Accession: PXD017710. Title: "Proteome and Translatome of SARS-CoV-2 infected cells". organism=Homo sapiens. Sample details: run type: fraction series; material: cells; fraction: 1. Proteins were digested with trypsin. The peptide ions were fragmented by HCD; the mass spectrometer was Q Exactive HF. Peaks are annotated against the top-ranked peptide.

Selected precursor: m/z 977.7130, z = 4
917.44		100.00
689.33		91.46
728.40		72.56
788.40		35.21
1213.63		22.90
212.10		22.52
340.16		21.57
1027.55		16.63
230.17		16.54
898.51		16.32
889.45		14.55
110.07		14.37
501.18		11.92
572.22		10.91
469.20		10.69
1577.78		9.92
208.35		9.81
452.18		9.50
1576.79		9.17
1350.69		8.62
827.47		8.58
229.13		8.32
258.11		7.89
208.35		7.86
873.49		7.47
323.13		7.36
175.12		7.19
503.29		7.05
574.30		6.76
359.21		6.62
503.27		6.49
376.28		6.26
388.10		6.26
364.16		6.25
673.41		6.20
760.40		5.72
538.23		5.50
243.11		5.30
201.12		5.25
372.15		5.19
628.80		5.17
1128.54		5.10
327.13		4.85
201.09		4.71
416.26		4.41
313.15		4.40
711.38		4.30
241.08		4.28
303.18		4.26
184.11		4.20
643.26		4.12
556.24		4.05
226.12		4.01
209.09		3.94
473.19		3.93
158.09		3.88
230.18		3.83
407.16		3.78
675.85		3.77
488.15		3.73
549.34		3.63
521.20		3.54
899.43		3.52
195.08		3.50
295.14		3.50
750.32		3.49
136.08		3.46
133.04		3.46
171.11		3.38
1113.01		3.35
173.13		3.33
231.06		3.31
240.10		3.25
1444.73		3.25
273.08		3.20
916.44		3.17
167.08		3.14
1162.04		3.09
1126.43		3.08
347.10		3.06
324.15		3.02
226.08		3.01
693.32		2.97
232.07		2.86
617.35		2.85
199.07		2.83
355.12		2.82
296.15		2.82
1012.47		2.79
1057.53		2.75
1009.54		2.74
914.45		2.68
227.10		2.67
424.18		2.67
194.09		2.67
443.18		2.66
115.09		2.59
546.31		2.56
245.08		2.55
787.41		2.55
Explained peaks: 175.12: y1; 303.18: y3; 416.26: y4; 503.29: y5; 728.40: y7; 827.47: y8; 898.51: y9; 1027.55: y10; 1213.63: y11; 1350.69: y12; 675.85: y12++; 1576.79: y14; 1012.47: y18++; 1162.04: y21++; 359.21: b1; 503.27: b3; 574.30: b4; 689.33: b5; 788.40: b6; 917.44: b7; 1128.54: b9; 158.09: y1-NH3; 711.38: y7-NH3; 1009.54: y10-H2O; 899.43: b7-H2O; 546.31: a4; 760.40: a6; 889.45: a7; 171.11: internal-VA; 173.13: internal-SL-CO; 184.11: internal-PN-CO; 201.09: internal-AE; 201.12: internal-SL; 209.09: internal-EP-H2O; 212.10: internal-PN; 226.12: internal-PQ; 227.10: internal-EP; 232.07: internal-AC(+57.02); 240.10: internal-QE-H2O; 243.11: internal-NQ; 258.11: internal-QE; 295.14: internal-PQS-H2O; 296.15: internal-HW-CO; 313.15: internal-PQS; 324.15: internal-HW; 340.16: internal-PNQ; 347.10: internal-AC(+57.02)D; 364.16: internal-PEH; 372.15: internal-NQE; 443.18: internal-DTPE; 469.20: internal-EPNQ; 556.24: internal-PNQES; 750.32: internal-PEHWEA; 110.07: imm. H; 133.04: imm. C(cam); 230.17: cleaved tag; 1577.78: y14 isotope
Peptide candidates:
1) (+229.16)-EGSADVEPNQESLVAEAC(+57.02)DTPEHWEAVPQSLAGR [0.99]
PTMs: a TMT 6/10/11-plex tag on the N-terminus and carbamidomethylation on C18
Elemental formula: C162[13C]4H256N45[15N]O61S
Monoisotopic mass: 3906.8169 Da
Mass error: +1.5 ppm
Cleavages seen: 20 of 33
Observed mass: 3906.823 Da